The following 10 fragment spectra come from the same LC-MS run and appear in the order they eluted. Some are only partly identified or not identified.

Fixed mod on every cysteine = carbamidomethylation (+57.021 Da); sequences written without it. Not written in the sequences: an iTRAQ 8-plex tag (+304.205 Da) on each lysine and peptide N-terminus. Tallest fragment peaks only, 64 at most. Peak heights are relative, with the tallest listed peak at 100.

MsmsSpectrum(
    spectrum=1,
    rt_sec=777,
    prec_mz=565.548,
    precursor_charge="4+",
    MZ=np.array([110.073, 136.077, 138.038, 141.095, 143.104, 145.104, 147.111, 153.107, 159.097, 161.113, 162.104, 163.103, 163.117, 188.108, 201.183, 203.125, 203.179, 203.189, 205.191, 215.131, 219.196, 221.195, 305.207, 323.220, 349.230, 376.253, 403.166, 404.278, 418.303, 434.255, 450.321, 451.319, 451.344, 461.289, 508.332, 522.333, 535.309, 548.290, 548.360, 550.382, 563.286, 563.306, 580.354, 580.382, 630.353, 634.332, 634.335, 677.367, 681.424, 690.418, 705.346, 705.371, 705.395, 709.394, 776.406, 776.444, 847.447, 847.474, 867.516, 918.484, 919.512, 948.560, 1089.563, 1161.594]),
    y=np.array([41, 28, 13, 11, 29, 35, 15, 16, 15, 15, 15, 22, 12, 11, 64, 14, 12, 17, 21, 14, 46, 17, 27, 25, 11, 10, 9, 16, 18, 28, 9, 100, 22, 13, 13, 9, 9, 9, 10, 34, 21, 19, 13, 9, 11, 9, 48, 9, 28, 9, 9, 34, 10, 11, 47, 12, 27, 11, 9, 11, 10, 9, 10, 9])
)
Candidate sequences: {"EEAAAAAQDGN(deam)GSVMVK at M+2": "leaning", "EEAAAAAQDGNGSVMVK at M+3": "doubtful"}
Peak labels, assuming the first:
m/z 451.319: y1
m/z 634.335: b3
m/z 776.406: b5
m/z 705.371: b4
m/z 550.382: y2
m/z 681.424: y3
m/z 434.255: b1
m/z 847.447: b6
m/z 563.306: b2
m/z 918.484: b7
m/z 535.309: a2
m/z 867.516: y5

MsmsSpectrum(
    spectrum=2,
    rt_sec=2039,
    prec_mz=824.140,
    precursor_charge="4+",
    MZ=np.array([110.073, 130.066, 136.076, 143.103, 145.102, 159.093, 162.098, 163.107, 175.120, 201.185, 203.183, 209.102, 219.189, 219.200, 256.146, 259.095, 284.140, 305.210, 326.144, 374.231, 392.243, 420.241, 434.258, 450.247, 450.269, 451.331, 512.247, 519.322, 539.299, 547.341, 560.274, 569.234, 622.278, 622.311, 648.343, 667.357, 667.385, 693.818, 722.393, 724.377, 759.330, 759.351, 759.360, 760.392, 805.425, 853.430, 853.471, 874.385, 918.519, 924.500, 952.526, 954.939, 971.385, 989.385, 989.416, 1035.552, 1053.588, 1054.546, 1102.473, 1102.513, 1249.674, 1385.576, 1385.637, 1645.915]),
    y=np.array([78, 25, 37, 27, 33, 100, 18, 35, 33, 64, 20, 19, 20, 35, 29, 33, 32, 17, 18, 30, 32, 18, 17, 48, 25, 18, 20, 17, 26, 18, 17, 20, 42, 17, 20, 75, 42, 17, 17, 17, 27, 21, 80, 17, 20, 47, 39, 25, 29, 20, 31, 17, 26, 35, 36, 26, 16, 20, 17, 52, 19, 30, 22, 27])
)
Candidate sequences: {"SFQWVTSHADGTGTEPWLN(deam)DHGDFQR": "fairly confident"}
Matched intensity: 32%
Backbone bonds with an ion: 12 of 25
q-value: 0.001
Species: Arachis hypogaea
Peak labels:
m/z 159.093: W immonium
m/z 110.073: H immonium
m/z 450.247: y3
m/z 667.385: b3
m/z 853.471: b4
m/z 989.416: y8
m/z 175.120: y1
m/z 392.243: b1
m/z 952.526: b5
m/z 1035.552: b6-H2O
m/z 971.385: y8-H2O
m/z 874.385: y7
m/z 1385.637: y11
m/z 759.351: y6
m/z 954.939: b15++
m/z 1102.473: y9
m/z 1053.588: b6

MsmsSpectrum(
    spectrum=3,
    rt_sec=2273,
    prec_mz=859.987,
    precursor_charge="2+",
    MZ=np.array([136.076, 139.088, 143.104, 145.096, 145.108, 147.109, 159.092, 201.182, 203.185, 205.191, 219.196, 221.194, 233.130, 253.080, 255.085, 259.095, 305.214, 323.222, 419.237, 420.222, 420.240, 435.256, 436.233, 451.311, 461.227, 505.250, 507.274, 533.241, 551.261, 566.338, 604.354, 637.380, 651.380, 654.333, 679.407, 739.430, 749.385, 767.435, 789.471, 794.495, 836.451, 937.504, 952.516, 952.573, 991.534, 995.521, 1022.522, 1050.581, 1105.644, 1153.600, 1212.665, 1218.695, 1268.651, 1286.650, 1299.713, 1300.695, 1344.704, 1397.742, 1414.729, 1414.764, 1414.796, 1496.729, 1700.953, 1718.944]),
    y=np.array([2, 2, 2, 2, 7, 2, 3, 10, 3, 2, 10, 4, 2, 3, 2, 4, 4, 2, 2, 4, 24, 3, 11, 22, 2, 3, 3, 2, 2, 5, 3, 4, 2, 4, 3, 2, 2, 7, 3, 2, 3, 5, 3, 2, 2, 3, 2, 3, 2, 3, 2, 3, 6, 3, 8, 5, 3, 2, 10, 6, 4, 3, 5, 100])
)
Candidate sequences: {"N(deam)SFISWIDK": "confident"}
Matched intensity: 53%
Backbone bonds with an ion: 6 of 8
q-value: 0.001
Peak labels:
m/z 1718.944: precursor
m/z 420.240: b1
m/z 451.311: y1
m/z 1299.713: y8
m/z 767.435: b4
m/z 1268.651: b8
m/z 566.338: y2
m/z 654.333: b3
m/z 507.274: b2
m/z 952.516: y5
m/z 159.092: W immonium
m/z 836.451: b5-H2O
m/z 1153.600: b7
m/z 1022.522: b6-H2O
m/z 1212.665: y7

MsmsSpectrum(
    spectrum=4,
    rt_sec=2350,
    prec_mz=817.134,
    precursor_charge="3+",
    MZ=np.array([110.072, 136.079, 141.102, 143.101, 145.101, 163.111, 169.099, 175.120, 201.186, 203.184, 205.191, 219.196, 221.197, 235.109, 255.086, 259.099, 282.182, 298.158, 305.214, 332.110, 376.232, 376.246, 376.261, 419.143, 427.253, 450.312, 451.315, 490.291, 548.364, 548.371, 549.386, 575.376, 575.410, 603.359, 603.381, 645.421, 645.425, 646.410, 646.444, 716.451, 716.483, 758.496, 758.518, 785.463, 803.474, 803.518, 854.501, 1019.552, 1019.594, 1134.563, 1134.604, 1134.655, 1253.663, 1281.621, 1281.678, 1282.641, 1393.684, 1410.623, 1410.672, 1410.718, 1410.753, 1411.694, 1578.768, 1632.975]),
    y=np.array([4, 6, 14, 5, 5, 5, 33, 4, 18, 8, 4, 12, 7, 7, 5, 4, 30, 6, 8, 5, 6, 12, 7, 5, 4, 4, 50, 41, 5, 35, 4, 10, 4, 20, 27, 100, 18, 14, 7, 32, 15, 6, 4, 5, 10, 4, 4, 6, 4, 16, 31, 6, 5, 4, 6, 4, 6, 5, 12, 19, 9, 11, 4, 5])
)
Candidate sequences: {"ANLLSSEDFEPALIPPK": "leaning"}
Peak labels:
m/z 451.315: y1
m/z 490.291: b2
m/z 548.371: y2
m/z 716.451: b4
m/z 1134.604: b8
m/z 282.182: internal-PAL
m/z 603.381: b3
m/z 1410.718: b10
m/z 645.425: y3
m/z 376.246: b1
m/z 575.376: a3
m/z 305.214: tag ion
m/z 1281.678: b9
m/z 1393.684: b10-NH3
m/z 1019.552: b7
m/z 332.110: internal-SED
m/z 419.143: internal-SSED
m/z 1253.663: a9
m/z 1578.768: b12
m/z 758.518: y4

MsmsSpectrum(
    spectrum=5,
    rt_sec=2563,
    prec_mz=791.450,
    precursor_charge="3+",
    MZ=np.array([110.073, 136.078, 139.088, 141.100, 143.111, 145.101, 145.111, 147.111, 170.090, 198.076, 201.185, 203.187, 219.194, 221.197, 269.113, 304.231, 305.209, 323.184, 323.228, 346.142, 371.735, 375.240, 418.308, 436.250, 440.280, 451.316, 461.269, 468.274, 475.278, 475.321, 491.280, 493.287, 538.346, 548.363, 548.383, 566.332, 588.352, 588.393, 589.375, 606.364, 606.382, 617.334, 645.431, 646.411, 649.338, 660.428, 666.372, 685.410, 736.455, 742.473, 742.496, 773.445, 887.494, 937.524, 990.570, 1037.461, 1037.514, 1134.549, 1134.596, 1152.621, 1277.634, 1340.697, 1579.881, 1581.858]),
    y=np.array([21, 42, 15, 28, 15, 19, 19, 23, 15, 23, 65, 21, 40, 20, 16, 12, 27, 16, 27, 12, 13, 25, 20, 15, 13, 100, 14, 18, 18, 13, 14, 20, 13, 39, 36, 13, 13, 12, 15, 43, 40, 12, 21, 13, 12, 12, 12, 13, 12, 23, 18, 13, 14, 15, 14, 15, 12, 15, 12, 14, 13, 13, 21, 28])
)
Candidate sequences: {"TSLPSFQSLLSYPPPK at M+2": "confident"}
Matched intensity: 31%
Backbone bonds with an ion: 8 of 15
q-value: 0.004
Peak labels:
m/z 451.316: y1
m/z 136.078: Y immonium
m/z 606.382: b3
m/z 548.363: y2
m/z 305.209: tag ion
m/z 742.473: y4
m/z 645.431: y3
m/z 493.287: b2
m/z 475.278: b2-H2O
m/z 937.524: b6
m/z 1152.621: b8
m/z 371.735: y4++
m/z 588.352: b3-H2O
m/z 685.410: b4-H2O
m/z 1134.596: b8-H2O

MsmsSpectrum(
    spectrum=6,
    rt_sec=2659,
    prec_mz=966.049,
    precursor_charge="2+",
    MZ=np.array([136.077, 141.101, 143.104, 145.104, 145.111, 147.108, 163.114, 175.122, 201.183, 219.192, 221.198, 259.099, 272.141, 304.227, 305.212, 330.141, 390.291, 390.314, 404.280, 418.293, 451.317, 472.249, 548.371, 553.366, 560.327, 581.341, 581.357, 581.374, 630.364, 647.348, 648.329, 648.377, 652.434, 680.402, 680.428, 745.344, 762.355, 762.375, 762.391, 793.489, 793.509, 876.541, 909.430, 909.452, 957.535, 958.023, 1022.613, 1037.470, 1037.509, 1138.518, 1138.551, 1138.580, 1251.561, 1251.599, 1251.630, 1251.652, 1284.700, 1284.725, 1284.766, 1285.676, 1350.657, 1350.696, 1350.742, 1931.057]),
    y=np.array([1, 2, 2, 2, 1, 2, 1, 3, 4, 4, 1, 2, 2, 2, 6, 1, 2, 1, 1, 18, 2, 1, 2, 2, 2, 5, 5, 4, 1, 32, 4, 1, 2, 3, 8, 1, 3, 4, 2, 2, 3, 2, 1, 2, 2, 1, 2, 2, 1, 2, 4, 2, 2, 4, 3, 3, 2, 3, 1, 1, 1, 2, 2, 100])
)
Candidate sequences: {"IYVLTQFN(deam)SASLNR": "fairly confident"}
Matched intensity: 70%
Backbone bonds with an ion: 9 of 13
Peak labels:
m/z 1931.057: precursor
m/z 647.348: y6
m/z 418.293: b1
m/z 680.428: b3
m/z 305.212: tag ion
m/z 581.357: b2
m/z 1138.551: y10
m/z 762.375: y7
m/z 793.509: b4
m/z 1284.725: b8
m/z 175.122: y1
m/z 1251.630: y11
m/z 909.452: y8
m/z 553.366: a2
m/z 652.434: a3
m/z 1350.696: y12
m/z 876.541: b5-H2O
m/z 957.535: precursor-NH3++
m/z 1022.613: b6
m/z 472.249: y4-NH3
m/z 745.344: y7-NH3
m/z 1037.509: y9
m/z 136.077: Y immonium

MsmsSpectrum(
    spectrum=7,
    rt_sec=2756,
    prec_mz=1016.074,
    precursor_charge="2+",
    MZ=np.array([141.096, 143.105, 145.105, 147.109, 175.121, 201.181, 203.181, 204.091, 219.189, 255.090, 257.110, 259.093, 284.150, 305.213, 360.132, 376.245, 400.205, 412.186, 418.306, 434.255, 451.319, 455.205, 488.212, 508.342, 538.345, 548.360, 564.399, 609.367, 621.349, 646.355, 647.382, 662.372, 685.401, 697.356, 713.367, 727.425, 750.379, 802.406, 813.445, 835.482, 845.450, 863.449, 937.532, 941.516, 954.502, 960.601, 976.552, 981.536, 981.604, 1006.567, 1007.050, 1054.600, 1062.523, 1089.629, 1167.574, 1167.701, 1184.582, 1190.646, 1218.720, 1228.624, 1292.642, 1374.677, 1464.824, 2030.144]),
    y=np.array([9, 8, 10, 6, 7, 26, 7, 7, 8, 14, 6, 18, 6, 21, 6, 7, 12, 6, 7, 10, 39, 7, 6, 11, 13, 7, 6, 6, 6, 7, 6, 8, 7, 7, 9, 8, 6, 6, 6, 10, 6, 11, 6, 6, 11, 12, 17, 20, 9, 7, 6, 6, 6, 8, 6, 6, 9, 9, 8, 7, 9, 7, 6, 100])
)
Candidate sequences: {"ETQSLILEVFDK at M+1": "confident"}
Matched intensity: 33%
Backbone bonds with an ion: 7 of 11
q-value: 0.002
Peak labels:
m/z 2030.144: precursor
m/z 451.319: y1
m/z 976.552: b6
m/z 434.255: b1
m/z 1089.629: b7
m/z 1006.567: precursor-H2O++
m/z 1054.600: y6
m/z 941.516: y5
m/z 1007.050: precursor-NH3++
m/z 750.379: b4
m/z 1167.701: y7
m/z 845.450: b5-H2O
m/z 1464.824: b10

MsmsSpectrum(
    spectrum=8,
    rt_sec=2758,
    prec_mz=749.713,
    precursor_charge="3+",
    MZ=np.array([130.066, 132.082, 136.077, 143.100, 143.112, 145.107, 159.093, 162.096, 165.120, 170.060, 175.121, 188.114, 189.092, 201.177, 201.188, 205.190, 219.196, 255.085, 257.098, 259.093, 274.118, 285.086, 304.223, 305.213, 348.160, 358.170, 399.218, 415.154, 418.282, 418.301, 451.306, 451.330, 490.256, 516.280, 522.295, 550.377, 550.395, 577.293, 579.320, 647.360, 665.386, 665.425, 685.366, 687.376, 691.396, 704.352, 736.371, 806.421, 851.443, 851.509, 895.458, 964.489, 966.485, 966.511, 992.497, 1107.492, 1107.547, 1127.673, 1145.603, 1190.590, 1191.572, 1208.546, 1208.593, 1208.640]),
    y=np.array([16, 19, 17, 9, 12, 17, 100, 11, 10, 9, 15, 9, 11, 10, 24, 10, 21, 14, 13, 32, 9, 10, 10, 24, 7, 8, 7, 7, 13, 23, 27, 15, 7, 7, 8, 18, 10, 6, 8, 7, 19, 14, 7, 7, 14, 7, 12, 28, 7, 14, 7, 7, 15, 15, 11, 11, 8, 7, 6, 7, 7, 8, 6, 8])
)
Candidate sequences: {"ITGDDWDTWWDVK at M+2": "confident"}
Matched intensity: 29%
Backbone bonds with an ion: 10 of 12
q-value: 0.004
Species: Arachis hypogaea
Peak labels:
m/z 159.093: W immonium
m/z 806.421: b5
m/z 418.301: b1
m/z 451.330: y1
m/z 665.425: y3
m/z 691.396: b4
m/z 851.509: y4
m/z 992.497: b6
m/z 550.395: y2
m/z 1107.547: b7
m/z 1190.590: b8-H2O
m/z 1208.593: b8

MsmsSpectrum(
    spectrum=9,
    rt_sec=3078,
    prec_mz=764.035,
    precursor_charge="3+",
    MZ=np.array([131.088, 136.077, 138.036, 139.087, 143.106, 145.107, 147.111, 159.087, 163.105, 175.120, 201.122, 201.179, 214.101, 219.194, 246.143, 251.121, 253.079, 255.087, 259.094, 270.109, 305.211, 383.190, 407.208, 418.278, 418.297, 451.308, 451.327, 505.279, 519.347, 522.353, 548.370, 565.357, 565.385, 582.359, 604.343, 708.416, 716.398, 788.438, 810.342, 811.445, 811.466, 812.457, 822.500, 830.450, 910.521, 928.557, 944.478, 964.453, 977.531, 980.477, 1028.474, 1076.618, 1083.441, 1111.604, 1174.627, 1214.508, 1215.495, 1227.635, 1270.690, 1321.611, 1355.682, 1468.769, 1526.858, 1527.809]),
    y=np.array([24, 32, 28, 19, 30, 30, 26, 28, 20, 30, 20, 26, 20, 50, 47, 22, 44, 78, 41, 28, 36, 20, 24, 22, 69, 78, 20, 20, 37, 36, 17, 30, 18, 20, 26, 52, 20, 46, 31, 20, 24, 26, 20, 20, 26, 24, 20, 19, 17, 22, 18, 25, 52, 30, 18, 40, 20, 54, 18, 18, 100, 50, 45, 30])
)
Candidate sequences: {"IFYTVFMGSENSSDMTR at M+1": "fairly confident"}
Matched intensity: 19%
Backbone bonds with an ion: 7 of 16
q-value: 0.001
Peak labels:
m/z 418.297: b1
m/z 1083.441: y10
m/z 305.211: tag ion
m/z 136.077: Y immonium
m/z 810.342: y7
m/z 175.120: y1
m/z 565.357: b2
m/z 910.521: b5-H2O
m/z 407.208: y3
m/z 811.466: b4-H2O
m/z 928.557: b5

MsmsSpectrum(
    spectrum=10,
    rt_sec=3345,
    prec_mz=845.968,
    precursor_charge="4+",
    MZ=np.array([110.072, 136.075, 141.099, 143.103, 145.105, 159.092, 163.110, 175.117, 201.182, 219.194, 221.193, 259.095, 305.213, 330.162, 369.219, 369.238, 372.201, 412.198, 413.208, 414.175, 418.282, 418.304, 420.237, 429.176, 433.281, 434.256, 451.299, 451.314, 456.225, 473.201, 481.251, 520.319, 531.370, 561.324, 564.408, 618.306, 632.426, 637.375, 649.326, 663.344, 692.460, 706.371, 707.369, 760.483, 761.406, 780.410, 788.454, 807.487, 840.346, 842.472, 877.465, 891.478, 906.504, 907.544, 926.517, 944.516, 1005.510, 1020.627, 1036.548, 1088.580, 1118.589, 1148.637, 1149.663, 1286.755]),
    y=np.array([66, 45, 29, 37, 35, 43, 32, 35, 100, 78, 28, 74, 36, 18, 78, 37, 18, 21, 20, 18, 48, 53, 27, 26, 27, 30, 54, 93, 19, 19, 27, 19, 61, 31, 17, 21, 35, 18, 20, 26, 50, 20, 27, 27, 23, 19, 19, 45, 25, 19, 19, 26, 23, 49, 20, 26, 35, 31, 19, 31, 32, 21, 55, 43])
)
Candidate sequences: {"LLTQFLEHLVSEGSQDVHVHN(deam)ALGK": "fairly confident"}
Matched intensity: 26%
Backbone bonds with an ion: 10 of 24
Peak labels:
m/z 451.314: y1
m/z 110.072: H immonium
m/z 1149.663: b7
m/z 418.304: b1
m/z 692.460: y4
m/z 907.544: b5
m/z 807.487: y5
m/z 1286.755: b8
m/z 305.213: tag ion
m/z 632.426: b3
m/z 1020.627: b6
m/z 760.483: b4

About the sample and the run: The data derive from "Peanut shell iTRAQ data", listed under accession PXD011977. The sample under study is from Arachis hypogaea. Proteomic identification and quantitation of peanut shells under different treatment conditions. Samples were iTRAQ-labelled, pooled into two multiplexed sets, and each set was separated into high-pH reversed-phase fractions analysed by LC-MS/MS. The sample: run type: fraction series; material: shell; extract: high-pH reversed-phase peptide fraction; itraq channels: mixed treatment conditions. Protease used: trypsin. Spectra were acquired on TripleTOF 5600.